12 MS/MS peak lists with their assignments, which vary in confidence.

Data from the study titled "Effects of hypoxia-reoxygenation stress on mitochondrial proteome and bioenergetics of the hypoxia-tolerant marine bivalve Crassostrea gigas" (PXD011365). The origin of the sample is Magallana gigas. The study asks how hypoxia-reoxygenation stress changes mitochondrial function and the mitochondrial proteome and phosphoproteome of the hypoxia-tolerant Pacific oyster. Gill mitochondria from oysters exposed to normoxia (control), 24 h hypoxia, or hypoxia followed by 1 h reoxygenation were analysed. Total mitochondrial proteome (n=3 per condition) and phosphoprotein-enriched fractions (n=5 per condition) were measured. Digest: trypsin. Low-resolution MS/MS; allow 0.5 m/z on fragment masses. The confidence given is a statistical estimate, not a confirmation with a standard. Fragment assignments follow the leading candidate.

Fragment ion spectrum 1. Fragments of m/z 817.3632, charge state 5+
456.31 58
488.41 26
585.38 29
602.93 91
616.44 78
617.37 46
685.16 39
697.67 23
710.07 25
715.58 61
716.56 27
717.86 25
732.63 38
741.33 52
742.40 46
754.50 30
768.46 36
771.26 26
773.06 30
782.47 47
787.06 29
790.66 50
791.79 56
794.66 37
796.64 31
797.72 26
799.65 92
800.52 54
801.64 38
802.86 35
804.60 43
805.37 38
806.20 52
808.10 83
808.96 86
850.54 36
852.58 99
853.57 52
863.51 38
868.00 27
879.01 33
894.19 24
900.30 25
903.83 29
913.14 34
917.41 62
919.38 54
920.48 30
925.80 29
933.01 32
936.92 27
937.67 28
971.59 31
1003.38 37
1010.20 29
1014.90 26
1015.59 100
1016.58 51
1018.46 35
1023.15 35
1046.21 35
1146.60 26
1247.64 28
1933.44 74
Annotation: 850.54: y8+, 741.33: y14++, 456.31: b4+, 585.38: b5+, 685.16: b12++, 799.65: b14++, 1014.90: b19++
Interpretation: KVEVEPEEVDDVDNSAASDLTDNEPSQTSMTDSEPSSK at M+1, 75%; else KVEVEPEEVDDVDNSAASDLTDN[Deamidated]EPSQTSMTDSEPSSK, 5%; else anything else, 20%
A deamidated peptide is hard to tell from a heavier isotope of the unmodified one.

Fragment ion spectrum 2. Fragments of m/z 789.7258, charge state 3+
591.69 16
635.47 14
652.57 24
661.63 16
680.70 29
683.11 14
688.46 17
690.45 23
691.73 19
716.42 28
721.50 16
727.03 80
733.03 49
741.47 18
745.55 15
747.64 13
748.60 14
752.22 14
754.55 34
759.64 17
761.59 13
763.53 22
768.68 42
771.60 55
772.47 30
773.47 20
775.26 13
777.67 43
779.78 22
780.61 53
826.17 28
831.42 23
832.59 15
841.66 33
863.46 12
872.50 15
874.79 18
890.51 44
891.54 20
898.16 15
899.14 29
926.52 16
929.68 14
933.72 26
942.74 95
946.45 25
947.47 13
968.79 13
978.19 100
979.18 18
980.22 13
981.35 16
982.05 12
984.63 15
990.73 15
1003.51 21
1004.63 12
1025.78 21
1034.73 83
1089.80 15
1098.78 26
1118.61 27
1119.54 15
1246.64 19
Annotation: 716.42: y6+, 831.42: y7+, 946.45: y8+, 635.47: y11++, 748.60: y13++, 841.66: y14++, 899.14: y15++, 942.74: y16++, 978.19: y17++, 1034.73: y18++, 1098.78: y19++, 733.03: y19+++, 984.63: b9+, 661.63: b12++, 768.68: b14++, 826.17: b15++, 874.79: b16++, 652.57: b12-H2O++ or y17+++, 832.59: y7+ isotope, 947.47: y8+ isotope
Interpretation: GIQLASDWLLSHVDDPTLDDR at M+1, 98%

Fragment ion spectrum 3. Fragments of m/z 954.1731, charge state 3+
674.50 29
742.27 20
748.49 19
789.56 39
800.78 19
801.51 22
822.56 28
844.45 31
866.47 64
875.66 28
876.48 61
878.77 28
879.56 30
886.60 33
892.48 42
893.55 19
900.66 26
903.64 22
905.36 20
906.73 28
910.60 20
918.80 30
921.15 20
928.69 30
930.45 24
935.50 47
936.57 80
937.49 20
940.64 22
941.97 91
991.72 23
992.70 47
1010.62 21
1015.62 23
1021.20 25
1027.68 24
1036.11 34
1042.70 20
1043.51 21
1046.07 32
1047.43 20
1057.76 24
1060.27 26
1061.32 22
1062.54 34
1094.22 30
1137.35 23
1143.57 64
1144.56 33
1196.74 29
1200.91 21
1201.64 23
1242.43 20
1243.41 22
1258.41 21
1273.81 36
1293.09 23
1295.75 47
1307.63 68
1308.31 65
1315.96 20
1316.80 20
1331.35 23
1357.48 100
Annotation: 674.50: y6+, 789.56: y7+, 876.48: y8+, 1316.80: y25++, 875.66: b7+, 900.66: b17++, 992.70: b19++, 1036.11: b20++, 1137.35: b22++, 1258.41: b24++, 1307.63: b25++, 1357.48: b26++, 822.56: b15++ or y17-H2O++
Interpretation: NIYDQLKPIIAGSETGVLASDSQNVVK at M+1, 75%; else N[Deamidated]IYDQLKPIIAGSETGVLASDSQNVVK, 5%; else anything else, 20%
A deamidated peptide is hard to tell from a heavier isotope of the unmodified one.

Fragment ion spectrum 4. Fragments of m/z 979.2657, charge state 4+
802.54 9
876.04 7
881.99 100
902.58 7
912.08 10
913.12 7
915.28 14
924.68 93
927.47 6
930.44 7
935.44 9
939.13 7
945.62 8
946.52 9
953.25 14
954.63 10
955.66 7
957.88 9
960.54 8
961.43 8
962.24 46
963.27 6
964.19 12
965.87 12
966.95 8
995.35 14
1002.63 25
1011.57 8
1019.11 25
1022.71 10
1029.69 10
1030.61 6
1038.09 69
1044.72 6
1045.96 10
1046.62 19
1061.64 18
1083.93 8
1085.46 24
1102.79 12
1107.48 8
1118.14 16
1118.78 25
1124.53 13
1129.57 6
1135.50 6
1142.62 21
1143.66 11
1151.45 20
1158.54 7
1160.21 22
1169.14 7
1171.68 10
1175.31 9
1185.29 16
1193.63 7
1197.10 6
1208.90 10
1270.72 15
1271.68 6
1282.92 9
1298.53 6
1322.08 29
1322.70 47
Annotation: 1102.79: y19++, 1160.21: y20++, 1322.08: y24++, 881.99: y24+++, 924.68: y25+++, 962.24: y26+++, 1038.09: y29+++, 802.54: b9+, 930.44: b11+, 1029.69: b12+, 1142.62: b13+, 1270.72: b14+, 912.08: b20++, 1011.57: b12-H2O+, 1124.53: b13-H2O+, 1085.46: y9+ or y31+++, 1030.61: b12+ isotope, 1143.66: b13+ isotope, 1271.68: b14+ isotope
Interpretation: GTMATVVAAGAVLKPGGIDISPEDTLISYLPLAHSYER at M+1, 40%; else anything else, 60%

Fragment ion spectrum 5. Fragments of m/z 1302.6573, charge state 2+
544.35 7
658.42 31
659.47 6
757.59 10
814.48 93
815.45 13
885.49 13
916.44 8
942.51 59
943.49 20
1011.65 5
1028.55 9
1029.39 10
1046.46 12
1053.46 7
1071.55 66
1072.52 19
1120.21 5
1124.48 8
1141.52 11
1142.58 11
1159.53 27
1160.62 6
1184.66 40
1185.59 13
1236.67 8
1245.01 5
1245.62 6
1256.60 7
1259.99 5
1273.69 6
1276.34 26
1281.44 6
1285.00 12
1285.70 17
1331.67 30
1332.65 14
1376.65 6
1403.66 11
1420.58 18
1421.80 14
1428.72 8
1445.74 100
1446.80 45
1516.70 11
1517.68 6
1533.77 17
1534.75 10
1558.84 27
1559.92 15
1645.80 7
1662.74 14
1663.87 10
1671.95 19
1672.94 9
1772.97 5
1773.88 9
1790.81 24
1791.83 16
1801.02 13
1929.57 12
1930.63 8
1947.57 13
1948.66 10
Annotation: 544.35: y4+, 658.42: y5+, 757.59: y6+, 814.48: y7+, 885.49: y8+, 942.51: y9+, 1071.55: y10+, 1184.66: y11+, 1331.67: y12+, 1445.74: y13+, 1558.84: y14+, 1671.95: y15+, 1801.02: y16+, 1046.46: b9+, 1159.53: b10+, 1273.69: b11+, 1420.58: b12+, 1533.77: b13+, 1662.74: b14+, 1790.81: b16+, 1053.46: y10-H2O+, 1428.72: y13-NH3+, 1236.67: y22-H2O++, 916.44: b8-NH3+, 1028.55: b9-H2O+, 1029.39: b9-NH3+, 1141.52: b10-H2O+, 1256.60: b11-NH3+, 1403.66: b12-NH3+, 1516.70: b13-NH3+, 1645.80: b14-NH3+, 1772.97: b16-H2O+, 1773.88: b16-NH3+, 659.47: y5+ isotope, 815.45: y7+ isotope, 943.49: y9+ isotope, 1072.52: y10+ isotope, 1160.62: b10+ isotope, 1185.59: y11+ isotope, 1332.65: y12+ isotope, 1446.80: y13+ isotope, 1517.68: b13-NH3+ isotope, 1534.75: b13+ isotope, 1559.92: y14+ isotope, 1663.87: b14+ isotope, 1672.94: y15+ isotope, 1791.83: b16+ isotope
Interpretation: NGEIN[Deamidated]FQELINFIEGAGVNLQQR, 50%; else N[Deamidated]GEINFQELINFIEGAGVNLQQR, 35%; else NGEINFQ[Deamidated]ELINFIEGAGVNLQQR, 10%
Positional isomers that this scan does not fully resolve.

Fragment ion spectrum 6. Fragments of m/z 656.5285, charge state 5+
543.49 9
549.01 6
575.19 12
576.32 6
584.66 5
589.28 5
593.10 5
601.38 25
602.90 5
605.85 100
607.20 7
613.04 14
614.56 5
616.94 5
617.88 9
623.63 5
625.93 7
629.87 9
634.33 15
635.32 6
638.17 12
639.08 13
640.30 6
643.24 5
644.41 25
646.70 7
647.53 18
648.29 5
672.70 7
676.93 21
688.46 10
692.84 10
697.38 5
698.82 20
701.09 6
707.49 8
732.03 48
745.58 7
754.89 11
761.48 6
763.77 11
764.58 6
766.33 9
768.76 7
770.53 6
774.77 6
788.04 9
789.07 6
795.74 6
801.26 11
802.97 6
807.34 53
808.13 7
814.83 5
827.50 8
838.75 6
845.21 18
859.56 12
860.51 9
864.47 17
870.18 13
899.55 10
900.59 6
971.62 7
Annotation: 634.33: y5+, 732.03: y19+++, 807.34: y21+++, 575.19: b5+, 688.46: b6+, 859.56: b8+, 635.32: y5+ isotope, 860.51: b8+ isotope
Interpretation: ISFQVLGNPEVEQADVSSPKEEMEPPHKR at M+1, 35%; else ISFQVLGN[Deamidated]PEVEQADVSSPKEEMEPPHKR, 15%; else ISFQVLGNPEVEQ[Deamidated]ADVSSPKEEMEPPHKR, 5%; else anything else, 45%
A deamidated peptide is hard to tell from a heavier isotope of the unmodified one.

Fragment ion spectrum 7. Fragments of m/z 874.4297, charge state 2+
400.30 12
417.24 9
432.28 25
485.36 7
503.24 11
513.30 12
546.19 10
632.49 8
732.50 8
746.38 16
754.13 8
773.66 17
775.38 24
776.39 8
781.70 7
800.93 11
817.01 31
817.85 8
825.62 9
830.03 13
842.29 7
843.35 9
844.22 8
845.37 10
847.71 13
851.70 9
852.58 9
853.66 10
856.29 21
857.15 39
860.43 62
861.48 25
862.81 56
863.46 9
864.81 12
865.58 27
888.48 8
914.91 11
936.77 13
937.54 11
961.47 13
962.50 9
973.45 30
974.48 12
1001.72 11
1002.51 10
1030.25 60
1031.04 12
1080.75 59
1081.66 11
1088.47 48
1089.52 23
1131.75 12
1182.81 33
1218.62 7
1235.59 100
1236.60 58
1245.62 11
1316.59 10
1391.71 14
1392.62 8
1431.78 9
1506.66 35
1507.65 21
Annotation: 432.28: y4+, 503.24: y5+, 746.38: y7+, 860.43: y8+, 973.45: y9+, 1088.47: y10+, 1235.59: y11+, 1391.71: y13+, 1506.66: y14+, 754.13: y14++, 513.30: b5+, 775.38: b7+, 888.48: b8+, 1002.51: b9+, 1245.62: b11+, 1316.59: b12+, 1431.78: b13+, 842.29: y8-H2O+, 843.35: y8-NH3+, 1218.62: y11-NH3+, 632.49: y6+ or a6+, 865.58: parent-H2O++, 776.39: b7+ isotope, 861.48: y8+ isotope, 974.48: y9+ isotope, 1089.52: y10+ isotope, 1236.60: y11+ isotope, 1392.62: y13+ isotope, 1507.65: y14+ isotope
Interpretation: IQDGVFDINNEAN[Deamidated]GIK, 98%

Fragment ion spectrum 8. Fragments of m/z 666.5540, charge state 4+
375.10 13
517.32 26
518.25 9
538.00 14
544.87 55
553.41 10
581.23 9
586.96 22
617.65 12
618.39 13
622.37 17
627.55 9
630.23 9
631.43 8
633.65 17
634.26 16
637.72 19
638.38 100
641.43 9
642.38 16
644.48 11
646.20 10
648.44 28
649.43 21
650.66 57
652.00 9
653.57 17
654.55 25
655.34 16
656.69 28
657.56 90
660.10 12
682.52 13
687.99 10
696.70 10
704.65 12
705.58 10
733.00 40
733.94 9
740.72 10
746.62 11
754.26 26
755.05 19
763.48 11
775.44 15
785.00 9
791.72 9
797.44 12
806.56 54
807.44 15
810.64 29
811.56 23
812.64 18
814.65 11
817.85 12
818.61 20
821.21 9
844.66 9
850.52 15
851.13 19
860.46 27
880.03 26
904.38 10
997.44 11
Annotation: 375.10: y3+, 682.52: y11++, 733.00: y12++, 806.56: y13++, 880.03: y14++, 775.44: b8+, 904.38: b9+, 650.66: b12++
Interpretation: IPGAYGDTEM[Oxidation]FTEEDIKKMDAER at M+1, 80%; else anything else, 20%

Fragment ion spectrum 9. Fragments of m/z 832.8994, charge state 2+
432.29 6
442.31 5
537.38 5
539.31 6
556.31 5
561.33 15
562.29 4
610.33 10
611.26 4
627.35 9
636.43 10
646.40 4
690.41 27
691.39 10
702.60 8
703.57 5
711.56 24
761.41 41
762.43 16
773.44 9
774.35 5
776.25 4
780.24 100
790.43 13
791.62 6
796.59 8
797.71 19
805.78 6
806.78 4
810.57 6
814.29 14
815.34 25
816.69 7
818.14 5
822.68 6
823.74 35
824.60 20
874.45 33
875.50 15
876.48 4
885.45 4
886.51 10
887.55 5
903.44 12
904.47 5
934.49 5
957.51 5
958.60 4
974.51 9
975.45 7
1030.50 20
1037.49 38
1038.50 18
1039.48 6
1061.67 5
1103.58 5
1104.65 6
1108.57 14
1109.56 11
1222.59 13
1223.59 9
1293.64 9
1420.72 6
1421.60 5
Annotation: 432.29: y3+, 561.33: y4+, 690.41: y5+, 761.41: y6+, 874.45: y7+, 1037.49: y8+, 1108.57: y9+, 1222.59: y10+, 1293.64: y11+, 711.56: y12++, 442.31: b4+, 556.31: b5+, 627.35: b6+, 790.43: b7+, 903.44: b8+, 974.51: b9+, 1103.58: b10+, 539.31: b5-NH3+, 610.33: b6-NH3+, 773.44: b7-NH3+, 885.45: b8-H2O+, 886.51: b8-NH3+, 957.51: b9-NH3+, 823.74: parent-H2O++, 562.29: y4+ isotope, 611.26: b6-NH3+ isotope, 691.39: y5+ isotope, 762.43: y6+ isotope, 774.35: b7-NH3+ isotope, 791.62: b7+ isotope, 875.50: y7+ isotope, 887.55: b8-NH3+ isotope, 904.47: b8+ isotope, 975.45: b9+ isotope, 1038.50: y8+ isotope, 1109.56: y9+ isotope, 1223.59: y10+ isotope
Interpretation: LEQANAYLAEEQER at M+1, 99%

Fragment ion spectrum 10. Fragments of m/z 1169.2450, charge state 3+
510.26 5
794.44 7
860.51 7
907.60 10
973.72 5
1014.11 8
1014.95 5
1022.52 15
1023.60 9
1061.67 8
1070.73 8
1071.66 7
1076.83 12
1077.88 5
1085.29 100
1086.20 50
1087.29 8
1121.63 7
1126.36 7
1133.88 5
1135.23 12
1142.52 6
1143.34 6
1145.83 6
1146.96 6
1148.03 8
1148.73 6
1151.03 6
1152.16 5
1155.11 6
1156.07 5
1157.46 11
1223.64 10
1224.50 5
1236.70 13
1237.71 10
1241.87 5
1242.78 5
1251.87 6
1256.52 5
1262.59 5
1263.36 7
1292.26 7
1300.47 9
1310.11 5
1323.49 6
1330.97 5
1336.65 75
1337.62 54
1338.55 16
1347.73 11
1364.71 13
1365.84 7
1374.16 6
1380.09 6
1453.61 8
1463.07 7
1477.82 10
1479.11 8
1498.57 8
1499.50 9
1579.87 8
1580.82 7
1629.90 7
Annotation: 510.26: y4+, 794.44: y7+, 907.60: y8+, 1022.52: y9+, 1121.63: y10+, 1236.70: y11+, 1364.71: y12+, 1477.82: y13+, 1085.29: y19++, 1336.65: b12+, 1135.23: b20++, 1579.87: b28++, 1347.73: y12-NH3+ or b24-NH3++, 1453.61: y26++ or b26-H2O++, 1023.60: y9+ isotope, 1237.71: y11+ isotope, 1337.62: b12+ isotope, 1365.84: y12+ isotope
Interpretation: LRDTLGSDSDYIPFFDNALQDVDLNVAYVTK at M+1, 70%; else LRDTLGSDSDYIPFFDN[Deamidated]ALQDVDLNVAYVTK, 20%
A deamidated peptide is hard to tell from a heavier isotope of the unmodified one.

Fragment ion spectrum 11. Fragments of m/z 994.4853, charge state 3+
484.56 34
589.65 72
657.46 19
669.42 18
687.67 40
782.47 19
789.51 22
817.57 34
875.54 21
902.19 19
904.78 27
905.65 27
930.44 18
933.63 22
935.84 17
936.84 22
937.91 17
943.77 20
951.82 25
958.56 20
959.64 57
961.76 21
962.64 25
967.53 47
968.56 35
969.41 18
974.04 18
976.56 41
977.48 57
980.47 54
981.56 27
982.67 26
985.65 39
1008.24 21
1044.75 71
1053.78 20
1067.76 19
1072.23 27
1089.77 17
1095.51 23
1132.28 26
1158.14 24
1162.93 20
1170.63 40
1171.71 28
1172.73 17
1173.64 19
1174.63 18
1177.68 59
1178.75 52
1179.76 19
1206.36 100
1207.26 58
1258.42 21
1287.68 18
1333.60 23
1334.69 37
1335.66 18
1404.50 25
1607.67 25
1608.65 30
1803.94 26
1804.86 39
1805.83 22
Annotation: 657.46: y6+, 687.67: y13++, 1132.28: y21++, 875.54: b8+, 1607.67: b14+, 1803.94: b16+, 902.19: b16++, 1162.93: b21++, 1404.50: b26++, 1608.65: b14+ isotope
Interpretation: TM[Oxidation]LEDLGVEDDDEEPVPLPN[Deamidated]VNAAILR, 35%; else TM[Oxidation]LEDLGVEDDDEEPVPLPNVNAAILR at M+1, 15%; else anything else, 50%
A deamidated peptide is hard to tell from a heavier isotope of the unmodified one.

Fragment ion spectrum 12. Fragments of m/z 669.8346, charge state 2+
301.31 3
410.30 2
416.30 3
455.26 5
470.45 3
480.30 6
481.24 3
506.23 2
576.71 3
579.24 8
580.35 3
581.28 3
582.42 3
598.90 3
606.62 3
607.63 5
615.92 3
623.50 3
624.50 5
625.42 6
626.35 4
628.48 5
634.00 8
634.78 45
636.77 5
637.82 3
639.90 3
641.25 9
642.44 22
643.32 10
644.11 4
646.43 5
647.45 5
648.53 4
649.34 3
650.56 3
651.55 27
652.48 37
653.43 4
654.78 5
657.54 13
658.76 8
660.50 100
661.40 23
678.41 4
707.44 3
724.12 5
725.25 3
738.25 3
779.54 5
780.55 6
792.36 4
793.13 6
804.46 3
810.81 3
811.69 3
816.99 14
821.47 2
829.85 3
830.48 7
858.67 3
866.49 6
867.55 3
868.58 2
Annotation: none
Interpretation: no confident match